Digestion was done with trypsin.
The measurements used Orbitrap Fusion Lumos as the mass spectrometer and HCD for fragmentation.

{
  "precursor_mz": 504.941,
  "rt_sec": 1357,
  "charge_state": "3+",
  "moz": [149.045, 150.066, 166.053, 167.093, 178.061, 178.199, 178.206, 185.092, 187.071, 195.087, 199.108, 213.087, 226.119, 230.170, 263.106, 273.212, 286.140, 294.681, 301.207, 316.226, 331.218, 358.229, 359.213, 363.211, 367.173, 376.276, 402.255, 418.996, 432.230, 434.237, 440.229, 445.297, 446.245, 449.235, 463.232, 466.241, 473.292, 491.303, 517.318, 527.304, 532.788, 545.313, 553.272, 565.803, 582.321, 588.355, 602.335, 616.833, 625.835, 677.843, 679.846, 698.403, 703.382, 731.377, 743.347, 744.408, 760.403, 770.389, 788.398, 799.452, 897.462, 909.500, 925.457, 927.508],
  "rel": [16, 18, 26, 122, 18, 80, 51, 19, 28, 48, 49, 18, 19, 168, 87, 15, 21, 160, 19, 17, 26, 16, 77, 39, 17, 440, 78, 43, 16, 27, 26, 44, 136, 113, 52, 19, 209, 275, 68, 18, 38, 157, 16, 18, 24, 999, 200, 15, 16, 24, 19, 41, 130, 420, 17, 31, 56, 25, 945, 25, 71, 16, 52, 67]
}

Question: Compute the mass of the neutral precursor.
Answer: Take the m/z, subtract 1.00728, multiply what remains by 3, and you get 1511.801 Da.

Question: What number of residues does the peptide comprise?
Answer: Number of residues: 10.

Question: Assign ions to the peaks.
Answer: y1 +K(+229.16) = 376.276; y2 +D = 491.303; y3 +P = 588.355; y3++ = 294.681; y4++ +H = 363.211; b1 +(+229.16)-E = 359.213; b2 +S = 446.245; b3 +V = 545.313; b4 +G = 602.335; b5 +E = 731.377; b6 +G = 788.398; b7 +H = 925.457; b7++ = 463.232; y2-H2O = 473.292; b3-H2O = 527.304; b6-H2O = 770.389; a1 = 331.218; a3 = 517.318; a5 = 703.382; a6 = 760.403; a7 = 897.462; GH-CO internal = 167.093; PD-CO internal = 185.092; GE internal = 187.071; GH internal = 195.087; PD internal = 213.087; VGE internal = 286.140; intact tag = 230.170

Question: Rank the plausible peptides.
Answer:
  (+229.16)-ESVGEGHPDK(+229.16) | confident

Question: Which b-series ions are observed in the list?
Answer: b1, b2, b3, b4, b5, b6 and b7.

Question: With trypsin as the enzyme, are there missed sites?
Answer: No site was missed.